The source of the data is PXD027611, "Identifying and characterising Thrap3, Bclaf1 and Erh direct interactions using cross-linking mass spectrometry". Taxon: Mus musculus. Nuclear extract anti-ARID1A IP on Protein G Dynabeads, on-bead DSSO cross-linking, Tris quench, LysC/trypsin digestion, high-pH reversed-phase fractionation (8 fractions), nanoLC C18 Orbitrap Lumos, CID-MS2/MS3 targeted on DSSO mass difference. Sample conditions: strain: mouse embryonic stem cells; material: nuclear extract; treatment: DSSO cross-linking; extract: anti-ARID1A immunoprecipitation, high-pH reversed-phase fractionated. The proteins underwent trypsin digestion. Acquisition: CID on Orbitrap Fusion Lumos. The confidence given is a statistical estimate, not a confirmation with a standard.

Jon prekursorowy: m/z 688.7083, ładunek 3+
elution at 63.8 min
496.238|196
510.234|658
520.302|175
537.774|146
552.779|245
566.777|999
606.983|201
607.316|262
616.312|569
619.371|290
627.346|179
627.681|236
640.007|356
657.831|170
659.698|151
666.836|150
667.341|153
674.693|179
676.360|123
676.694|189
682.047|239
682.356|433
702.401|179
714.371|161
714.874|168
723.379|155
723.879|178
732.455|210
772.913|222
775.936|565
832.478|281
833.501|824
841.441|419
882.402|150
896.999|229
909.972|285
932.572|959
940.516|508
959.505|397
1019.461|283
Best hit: no reliable match
Observed mass: 2063.103 Da